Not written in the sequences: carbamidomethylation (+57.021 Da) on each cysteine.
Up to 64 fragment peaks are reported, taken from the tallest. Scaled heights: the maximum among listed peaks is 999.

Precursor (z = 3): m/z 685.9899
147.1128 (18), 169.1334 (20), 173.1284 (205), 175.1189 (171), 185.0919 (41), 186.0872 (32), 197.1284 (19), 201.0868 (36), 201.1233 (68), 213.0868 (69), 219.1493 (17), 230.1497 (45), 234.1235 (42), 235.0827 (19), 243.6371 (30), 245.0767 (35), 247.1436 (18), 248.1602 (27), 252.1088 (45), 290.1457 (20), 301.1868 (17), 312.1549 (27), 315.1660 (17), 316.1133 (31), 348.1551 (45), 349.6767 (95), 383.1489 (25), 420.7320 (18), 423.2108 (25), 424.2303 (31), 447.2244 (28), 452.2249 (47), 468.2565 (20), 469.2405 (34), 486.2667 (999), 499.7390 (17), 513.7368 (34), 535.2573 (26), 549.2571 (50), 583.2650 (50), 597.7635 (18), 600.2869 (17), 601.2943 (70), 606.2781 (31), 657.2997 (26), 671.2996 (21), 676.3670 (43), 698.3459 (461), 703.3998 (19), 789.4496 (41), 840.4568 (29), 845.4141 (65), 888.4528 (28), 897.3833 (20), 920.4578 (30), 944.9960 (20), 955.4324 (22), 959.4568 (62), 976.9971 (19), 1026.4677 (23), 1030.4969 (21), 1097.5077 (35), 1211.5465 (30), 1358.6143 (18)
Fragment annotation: {"y1 +R": 175.12, "y2 +D": 290.15, "y4 +PV": 486.27, "y4^2": 243.64, "y5 +D": 601.29, "y6 +P": 698.35, "y6^2": 349.68, "y7 +F": 845.41, "y7^2": 423.21, "y8 +N": 959.46, "y9 +A": 1030.50, "b2 +TV": 201.12, "b3 +N": 315.17, "b4 +H": 452.22, "b5 +M": 583.27, "b8 +KDE": 955.43, "b9 +A": 1026.47, "b9^2": 513.74, "b10 +A": 1097.51, "b10^2": 549.26, "b11 +N": 1211.55, "b11^2": 606.28, "b12 +F": 1358.61, "y4-H2O": 468.26, "y4-NH3": 469.24, "b11-NH3^2": 597.76, "b12-NH3^2": 671.30, "a2": 173.13, "a4": 424.23, "PV-CO internal": 169.13, "PD-CO internal": 185.09, "AN internal": 186.09, "PV internal": 197.13, "EA internal": 201.09, "PD internal": 213.09, "DE internal": 245.08, "NH internal": 252.11, "DPV internal": 312.15, "DEA internal": 316.11, "NHM internal": 383.15}
Candidates:
1) TVNHMKDEAANFPDPVDR (99%)
Mods: none
Chemical formula: C87H134N26O30S
Theoretical neutral mass: 2054.9480 Da
Protein match: RNA polymerase-binding transcription factor DksA (dksA, B6ELD7)
Order not fixed by the main ion series: T1-V2, K6-E8, P15-V16
Likely co-fragmented peptide: TKAEFVIISGAGM(ox)KESHVHDVQITK, charge 4, m/z 686.11; its peaks: y1 147.11, b2 230.15, y2 248.16, b3 301.19, b6 676.37, y6 703.40, b7 789.45, y7 840.46

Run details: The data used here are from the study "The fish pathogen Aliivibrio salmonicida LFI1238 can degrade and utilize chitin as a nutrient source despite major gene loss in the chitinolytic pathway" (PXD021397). Organism: Aliivibrio salmonicida LFI1238. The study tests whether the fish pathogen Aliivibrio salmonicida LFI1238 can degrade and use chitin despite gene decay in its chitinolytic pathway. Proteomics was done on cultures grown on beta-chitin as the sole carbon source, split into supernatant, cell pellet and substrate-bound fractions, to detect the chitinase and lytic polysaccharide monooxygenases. The sample: strain: LFI1238; medium: minimal medium with 1% beta-chitin as sole carbon source; time: mid-exponential phase. Protease for the digest: trypsin. Instrument and fragmentation method: Q Exactive, HCD.